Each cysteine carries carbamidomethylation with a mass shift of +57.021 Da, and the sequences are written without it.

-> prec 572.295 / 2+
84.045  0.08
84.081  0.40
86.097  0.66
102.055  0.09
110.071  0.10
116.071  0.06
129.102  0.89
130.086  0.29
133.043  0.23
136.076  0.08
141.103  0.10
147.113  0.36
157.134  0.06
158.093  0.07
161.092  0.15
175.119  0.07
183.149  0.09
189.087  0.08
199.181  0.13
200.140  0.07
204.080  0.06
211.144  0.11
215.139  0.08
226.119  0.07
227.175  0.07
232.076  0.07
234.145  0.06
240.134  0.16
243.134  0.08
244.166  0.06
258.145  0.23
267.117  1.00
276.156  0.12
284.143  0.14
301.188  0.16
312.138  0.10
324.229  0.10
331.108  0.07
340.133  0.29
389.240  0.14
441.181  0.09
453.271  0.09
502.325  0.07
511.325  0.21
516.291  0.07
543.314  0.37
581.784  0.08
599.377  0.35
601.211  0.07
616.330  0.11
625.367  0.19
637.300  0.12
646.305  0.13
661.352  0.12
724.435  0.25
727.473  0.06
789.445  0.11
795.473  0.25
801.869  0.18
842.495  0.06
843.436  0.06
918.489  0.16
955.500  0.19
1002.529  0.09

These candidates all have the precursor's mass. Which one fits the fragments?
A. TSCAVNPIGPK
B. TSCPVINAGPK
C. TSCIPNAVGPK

TSCAVNPIGPK (A). Looking at matched b and y ions, we get 9 for A, 7 for B and 7 for C.

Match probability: 99%
Peak assignments: imm K-NH3 = 84.081, imm L/I = 86.097, y1-H2O = 129.102, y1-NH3 = 130.086, imm C(cam) = 133.043, y1 = 147.113, a2 = 161.092, b2 = 189.087, y2 = 244.166, y3 = 301.188, b3-H2O = 331.108, y5 = 511.325, y6 = 625.367, y7 = 724.435, y8 = 795.473, y9 = 955.500